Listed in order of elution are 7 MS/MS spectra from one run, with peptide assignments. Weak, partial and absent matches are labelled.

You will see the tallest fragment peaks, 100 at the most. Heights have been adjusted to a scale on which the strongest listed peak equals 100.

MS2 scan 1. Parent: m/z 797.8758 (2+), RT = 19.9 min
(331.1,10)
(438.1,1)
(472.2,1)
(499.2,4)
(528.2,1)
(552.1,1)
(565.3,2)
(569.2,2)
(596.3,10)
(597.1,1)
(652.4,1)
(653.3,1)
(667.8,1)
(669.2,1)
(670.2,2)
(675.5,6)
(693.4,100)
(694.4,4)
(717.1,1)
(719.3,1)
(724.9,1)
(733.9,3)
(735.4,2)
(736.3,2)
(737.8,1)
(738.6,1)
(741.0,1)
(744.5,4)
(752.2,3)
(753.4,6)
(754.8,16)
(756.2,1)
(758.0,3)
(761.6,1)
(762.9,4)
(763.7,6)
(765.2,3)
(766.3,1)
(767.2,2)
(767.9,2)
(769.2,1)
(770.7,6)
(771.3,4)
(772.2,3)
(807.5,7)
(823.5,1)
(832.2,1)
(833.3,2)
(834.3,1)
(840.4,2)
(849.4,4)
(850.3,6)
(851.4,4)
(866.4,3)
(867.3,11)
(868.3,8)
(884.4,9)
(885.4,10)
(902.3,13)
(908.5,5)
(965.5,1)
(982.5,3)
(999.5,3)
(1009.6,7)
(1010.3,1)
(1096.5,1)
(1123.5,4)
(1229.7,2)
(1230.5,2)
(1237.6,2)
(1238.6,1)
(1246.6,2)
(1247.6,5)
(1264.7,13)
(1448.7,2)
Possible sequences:
1) GAN(+0.98)NNNTTNPPPAPSK, very weak, 35%
2) GANN(+0.98)NNTTNPPPAPSK, very weak, 35%
3) GANNN(+0.98)NTTNPPPAPSK, very weak, 30%
The site of the modification is ambiguous.
Explained peaks for the first candidate: 331.1 is y3, 499.2 is y5, 596.3 is y6, 693.4 is y7, 807.5 is y8, 908.5 is y9, 1009.6 is y10, 1123.5 is y11, 1237.6 is y12, 733.9 is y14 2+, 902.3 is b9, 999.5 is b10, 1096.5 is b11, 1264.7 is b13, 675.5 is y7-H2O, 569.2 is b6-NH3, 771.3 is b8-NH3, 884.4 is b9-H2O, 885.4 is b9-NH3, 982.5 is b10-NH3, 1246.6 is b13-H2O, 1247.6 is b13-NH3, 597.1 is y6 13C, 694.4 is y7 13C, 1238.6 is y12 13C

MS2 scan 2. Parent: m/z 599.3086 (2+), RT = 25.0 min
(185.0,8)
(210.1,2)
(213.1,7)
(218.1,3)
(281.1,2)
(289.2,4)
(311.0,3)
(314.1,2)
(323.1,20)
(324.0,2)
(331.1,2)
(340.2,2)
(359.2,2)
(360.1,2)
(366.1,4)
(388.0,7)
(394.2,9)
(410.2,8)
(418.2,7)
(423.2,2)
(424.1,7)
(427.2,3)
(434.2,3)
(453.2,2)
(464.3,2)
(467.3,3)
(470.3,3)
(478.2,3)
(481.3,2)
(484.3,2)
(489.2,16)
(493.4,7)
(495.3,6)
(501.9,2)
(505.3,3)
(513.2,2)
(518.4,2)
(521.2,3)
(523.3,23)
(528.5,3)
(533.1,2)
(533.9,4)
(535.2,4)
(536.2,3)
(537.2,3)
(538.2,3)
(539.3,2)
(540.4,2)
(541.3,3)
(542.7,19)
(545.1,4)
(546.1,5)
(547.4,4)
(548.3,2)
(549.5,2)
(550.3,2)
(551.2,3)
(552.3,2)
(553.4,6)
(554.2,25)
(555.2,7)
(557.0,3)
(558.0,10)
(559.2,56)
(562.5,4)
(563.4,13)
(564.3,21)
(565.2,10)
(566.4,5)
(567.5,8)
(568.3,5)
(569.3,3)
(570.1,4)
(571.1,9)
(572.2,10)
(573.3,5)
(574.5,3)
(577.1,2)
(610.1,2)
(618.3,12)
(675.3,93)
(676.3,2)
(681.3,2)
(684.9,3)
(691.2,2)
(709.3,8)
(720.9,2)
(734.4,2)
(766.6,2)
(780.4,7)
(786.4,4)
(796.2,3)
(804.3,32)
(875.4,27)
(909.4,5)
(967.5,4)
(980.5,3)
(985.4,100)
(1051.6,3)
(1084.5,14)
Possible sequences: none found

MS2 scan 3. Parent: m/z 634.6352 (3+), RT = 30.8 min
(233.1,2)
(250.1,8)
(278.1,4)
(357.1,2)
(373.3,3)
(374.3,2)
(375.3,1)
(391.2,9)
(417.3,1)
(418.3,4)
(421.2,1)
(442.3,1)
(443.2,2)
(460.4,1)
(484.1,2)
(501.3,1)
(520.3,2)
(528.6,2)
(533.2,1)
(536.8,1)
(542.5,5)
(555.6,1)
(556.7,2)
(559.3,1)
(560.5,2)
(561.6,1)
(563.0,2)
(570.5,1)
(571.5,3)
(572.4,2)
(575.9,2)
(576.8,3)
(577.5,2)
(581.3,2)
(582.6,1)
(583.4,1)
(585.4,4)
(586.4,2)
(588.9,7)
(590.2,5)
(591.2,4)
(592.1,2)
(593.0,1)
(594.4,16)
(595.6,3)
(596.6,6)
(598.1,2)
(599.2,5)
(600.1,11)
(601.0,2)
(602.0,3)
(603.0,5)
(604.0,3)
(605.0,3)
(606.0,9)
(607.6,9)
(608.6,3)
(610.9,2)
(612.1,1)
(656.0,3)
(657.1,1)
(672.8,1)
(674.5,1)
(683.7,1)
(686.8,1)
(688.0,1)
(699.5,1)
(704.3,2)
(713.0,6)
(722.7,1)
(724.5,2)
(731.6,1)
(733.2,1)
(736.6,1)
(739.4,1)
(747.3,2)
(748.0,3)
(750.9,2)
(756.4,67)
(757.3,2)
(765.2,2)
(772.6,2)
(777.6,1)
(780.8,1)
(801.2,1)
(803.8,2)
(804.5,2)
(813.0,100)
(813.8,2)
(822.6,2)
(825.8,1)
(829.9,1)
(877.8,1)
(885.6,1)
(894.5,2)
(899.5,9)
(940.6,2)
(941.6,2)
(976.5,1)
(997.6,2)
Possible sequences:
1) NYISNSAQSN(+0.98)GTLM(+15.99)KEK, strong, 85%
2) NYISNSAQ(+0.98)SNGTLM(+15.99)KEK, very weak, 10%
The site of the modification is ambiguous.
PTMs: deamidation on N10 and oxidation on M14
Monoisotopic mass: 1900.8837 Da
Explained peaks for the first candidate: 576.8 is y10 2+, 656.0 is y12 2+, 713.0 is y13 2+, 756.4 is y14 2+, 813.0 is y15 2+, 278.1 is b2, 391.2 is b3, 373.3 is b3-H2O, 250.1 is a2

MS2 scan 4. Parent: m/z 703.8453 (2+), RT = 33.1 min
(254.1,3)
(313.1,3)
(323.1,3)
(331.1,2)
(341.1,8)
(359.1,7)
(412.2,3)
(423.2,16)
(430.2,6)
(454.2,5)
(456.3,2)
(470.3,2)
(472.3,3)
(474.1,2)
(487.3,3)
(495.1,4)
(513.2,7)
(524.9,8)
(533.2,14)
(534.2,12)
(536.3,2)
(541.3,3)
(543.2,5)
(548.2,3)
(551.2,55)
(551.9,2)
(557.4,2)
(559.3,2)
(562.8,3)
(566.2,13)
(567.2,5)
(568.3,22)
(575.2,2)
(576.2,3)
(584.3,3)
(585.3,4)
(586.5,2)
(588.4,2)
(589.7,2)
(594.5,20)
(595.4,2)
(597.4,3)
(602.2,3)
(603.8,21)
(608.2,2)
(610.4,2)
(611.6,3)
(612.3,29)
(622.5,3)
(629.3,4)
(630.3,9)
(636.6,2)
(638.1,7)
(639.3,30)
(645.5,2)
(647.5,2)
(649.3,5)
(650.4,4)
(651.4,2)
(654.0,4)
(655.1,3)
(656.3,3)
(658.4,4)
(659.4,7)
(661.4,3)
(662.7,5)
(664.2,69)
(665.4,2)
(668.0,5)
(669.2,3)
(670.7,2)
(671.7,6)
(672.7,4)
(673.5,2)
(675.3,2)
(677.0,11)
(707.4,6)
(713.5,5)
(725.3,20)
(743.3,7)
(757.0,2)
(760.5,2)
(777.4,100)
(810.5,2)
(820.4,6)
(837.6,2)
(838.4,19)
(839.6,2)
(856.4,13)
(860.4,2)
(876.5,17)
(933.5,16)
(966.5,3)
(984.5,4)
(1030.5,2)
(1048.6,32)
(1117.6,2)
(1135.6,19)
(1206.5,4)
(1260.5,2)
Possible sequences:
1) EAASN(+0.98)GVLIQM(+15.99)EK, very strong, 99%
PTMs: deamidation on N5 and oxidation on M11
Monoisotopic mass: 1405.6759 Da
Explained peaks: 423.2 is y3, 551.2 is y4, 664.2 is y5, 777.4 is y6, 876.5 is y7, 933.5 is y8, 1048.6 is y9, 1135.6 is y10, 568.3 is y10 2+, 1206.5 is y11, 603.8 is y11 2+, 639.3 is y12 2+, 359.1 is b4, 474.1 is b5, 630.3 is b7, 743.3 is b8, 856.4 is b9, 984.5 is b10, 533.2 is y4-H2O, 1030.5 is y9-H2O, 1117.6 is y10-H2O, 254.1 is b3-H2O, 341.1 is b4-H2O, 456.3 is b5-H2O, 513.2 is b6-H2O, 612.3 is b7-H2O, 725.3 is b8-H2O, 838.4 is b9-H2O, 966.5 is b10-H2O, 331.1 is a4, 602.2 is a7, 665.4 is y5 13C, 839.6 is b9-H2O 13C

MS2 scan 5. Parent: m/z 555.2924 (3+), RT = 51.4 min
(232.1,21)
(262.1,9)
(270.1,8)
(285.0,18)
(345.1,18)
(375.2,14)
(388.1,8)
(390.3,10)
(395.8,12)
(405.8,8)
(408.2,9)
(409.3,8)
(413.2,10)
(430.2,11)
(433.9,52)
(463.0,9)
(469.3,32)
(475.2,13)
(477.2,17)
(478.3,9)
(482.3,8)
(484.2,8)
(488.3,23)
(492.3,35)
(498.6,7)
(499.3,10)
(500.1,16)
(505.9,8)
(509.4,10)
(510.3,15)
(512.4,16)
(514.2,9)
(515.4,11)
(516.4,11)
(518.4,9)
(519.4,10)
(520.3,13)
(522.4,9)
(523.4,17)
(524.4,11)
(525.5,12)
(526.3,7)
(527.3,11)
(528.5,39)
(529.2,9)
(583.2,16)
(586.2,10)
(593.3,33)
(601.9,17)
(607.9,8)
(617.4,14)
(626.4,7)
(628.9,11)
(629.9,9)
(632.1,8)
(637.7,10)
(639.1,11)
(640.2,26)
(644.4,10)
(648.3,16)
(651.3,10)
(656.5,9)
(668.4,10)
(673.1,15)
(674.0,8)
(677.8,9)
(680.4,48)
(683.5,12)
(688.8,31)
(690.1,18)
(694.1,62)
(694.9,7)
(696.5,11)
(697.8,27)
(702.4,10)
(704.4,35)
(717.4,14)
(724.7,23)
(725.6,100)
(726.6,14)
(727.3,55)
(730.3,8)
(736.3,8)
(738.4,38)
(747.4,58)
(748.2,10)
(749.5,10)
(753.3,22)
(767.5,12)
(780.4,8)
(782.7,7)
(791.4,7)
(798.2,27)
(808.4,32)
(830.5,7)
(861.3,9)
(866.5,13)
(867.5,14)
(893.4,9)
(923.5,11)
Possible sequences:
1) AVVVNAAQLASYSQS(+27.99)K, moderate, 80%
2) AVVVNAAQLASYS(+27.99)QSK, very weak, 10%
The site of the modification is ambiguous.
Explained peaks for the first candidate: 262.1 is y2, 390.3 is y3, 477.2 is y4, 640.2 is y5, 727.3 is y6, 798.2 is y7, 520.3 is y9 2+, 648.3 is y12 2+, 697.8 is y13 2+, 747.4 is y14 2+, 270.1 is b3, 753.3 is b8, 866.5 is b9, 433.9 is b9 2+, 469.3 is b10 2+, 637.7 is b13 2+, 736.3 is b8-NH3

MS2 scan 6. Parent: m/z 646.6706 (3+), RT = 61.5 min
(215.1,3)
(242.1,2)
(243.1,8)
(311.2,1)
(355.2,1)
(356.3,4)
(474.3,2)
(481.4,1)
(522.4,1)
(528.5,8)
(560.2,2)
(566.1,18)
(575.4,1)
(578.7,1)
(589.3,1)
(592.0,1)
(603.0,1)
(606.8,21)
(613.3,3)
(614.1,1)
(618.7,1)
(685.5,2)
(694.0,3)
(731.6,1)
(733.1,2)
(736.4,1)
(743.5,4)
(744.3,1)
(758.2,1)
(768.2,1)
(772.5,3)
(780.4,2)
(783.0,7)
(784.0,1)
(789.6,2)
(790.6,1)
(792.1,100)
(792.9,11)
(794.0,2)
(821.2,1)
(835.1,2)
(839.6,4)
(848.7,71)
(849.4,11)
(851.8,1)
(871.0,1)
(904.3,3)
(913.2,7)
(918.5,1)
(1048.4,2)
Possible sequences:
1) IQ(+0.98)LPVVMHTEAEDVSLR, strong, 95%
PTMs: deamidation on Q2
Monoisotopic mass: 1936.9928 Da
Explained peaks: 474.3 is y4, 694.0 is y12 2+, 743.5 is y13 2+, 792.1 is y14 2+, 528.5 is y14 3+, 848.7 is y15 2+, 913.2 is y16 2+, 243.1 is b2, 356.3 is b3, 772.5 is y7-NH3, 839.6 is y15-H2O 2+, 215.1 is a2, 566.1 is y15 3+ or b10-H2O 2+

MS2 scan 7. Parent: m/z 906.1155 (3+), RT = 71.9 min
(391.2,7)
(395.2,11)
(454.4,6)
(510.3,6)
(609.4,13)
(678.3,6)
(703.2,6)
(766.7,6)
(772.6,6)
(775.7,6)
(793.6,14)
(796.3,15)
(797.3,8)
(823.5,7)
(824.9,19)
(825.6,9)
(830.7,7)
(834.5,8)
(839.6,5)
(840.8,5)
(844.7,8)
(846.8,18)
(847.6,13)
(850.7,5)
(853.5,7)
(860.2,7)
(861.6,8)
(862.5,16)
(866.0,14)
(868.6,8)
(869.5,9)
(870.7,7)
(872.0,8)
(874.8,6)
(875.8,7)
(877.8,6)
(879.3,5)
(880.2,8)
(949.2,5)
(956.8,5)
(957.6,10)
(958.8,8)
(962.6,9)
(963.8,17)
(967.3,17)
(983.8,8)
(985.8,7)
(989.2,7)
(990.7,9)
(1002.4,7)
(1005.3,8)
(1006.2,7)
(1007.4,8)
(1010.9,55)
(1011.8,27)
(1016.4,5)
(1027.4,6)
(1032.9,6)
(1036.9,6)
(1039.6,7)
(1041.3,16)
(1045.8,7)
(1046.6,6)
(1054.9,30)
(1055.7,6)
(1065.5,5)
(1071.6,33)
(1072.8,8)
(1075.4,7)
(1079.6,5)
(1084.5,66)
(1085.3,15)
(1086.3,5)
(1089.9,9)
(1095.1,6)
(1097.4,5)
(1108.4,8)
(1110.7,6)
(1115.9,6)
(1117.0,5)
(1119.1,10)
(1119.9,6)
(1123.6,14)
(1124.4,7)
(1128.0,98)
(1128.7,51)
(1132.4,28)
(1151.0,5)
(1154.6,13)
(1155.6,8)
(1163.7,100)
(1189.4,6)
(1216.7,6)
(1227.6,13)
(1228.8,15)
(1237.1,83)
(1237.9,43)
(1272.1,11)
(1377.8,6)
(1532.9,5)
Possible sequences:
1) DQFASFSQLTWLHLDHN(+0.98)QISTVK, weak, 50%
2) DQFASFSQLTWLHLDHNQ(+0.98)ISTVK, very weak, 25%
3) DQFASFSQ(+0.98)LTWLHLDHNQISTVK, very weak, 15%
The site of the modification is ambiguous.
Explained peaks for the first candidate: 796.3 is y13 2+, 846.8 is y14 2+, 967.3 is y16 2+, 1010.9 is y17 2+, 1084.5 is y18 2+, 1128.0 is y19 2+, 1163.7 is y20 2+, 1237.1 is y21 2+, 391.2 is b3, 963.8 is b16 2+, 1119.1 is y19-H2O 2+, 1154.6 is y20-H2O 2+, 678.3 is b6-H2O, 1007.4 is b9-NH3, 1108.4 is b10-NH3

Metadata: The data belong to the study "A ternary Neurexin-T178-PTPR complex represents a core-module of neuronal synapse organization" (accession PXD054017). Species in the dataset: Mus musculus and Rattus norvegicus. Conditions of this sample: material: brain membrane fraction; treatment: affinity purification with anti-NRX1-3; method: Orbitrap Elite, CID top10. Proteolysis: trypsin. The fragment scans are low resolution (about ±0.5 m/z).